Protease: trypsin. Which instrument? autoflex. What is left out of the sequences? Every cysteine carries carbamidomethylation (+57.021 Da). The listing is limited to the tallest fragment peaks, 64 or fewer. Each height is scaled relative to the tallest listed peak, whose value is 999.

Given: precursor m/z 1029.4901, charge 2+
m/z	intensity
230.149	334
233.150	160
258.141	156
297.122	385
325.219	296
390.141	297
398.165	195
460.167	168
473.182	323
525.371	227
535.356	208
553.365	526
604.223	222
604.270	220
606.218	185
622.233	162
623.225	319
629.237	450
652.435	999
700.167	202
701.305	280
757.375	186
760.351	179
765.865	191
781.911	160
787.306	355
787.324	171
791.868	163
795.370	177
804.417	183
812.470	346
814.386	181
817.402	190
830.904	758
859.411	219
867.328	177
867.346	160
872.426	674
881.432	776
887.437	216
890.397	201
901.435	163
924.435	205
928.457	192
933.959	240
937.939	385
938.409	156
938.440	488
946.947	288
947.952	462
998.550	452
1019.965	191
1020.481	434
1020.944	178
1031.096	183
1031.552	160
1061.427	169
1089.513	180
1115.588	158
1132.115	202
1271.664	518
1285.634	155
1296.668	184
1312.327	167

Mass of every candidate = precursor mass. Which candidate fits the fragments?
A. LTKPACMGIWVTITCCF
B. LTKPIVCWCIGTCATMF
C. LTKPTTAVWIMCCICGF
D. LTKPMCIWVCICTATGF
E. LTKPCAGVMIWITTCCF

B

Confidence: 0.99
Explained peaks:
652.44	b6+
881.43	b15++
830.90	b14++
872.43	b15-H2O++
553.37	b5+
1271.66	b10+
938.44	b16-NH3++
998.55	b8+
629.24	y5+
1020.48	prec-H2O++
297.12	y2+
937.94	b16-H2O++
787.31	y7+
812.47	b7+
230.15	int. TK
390.14	int. GTCA
325.22	b3-H2O+
946.95	b16++
525.37	a5+
535.36	b5-H2O+
606.22	int. VCWC
795.37	b13++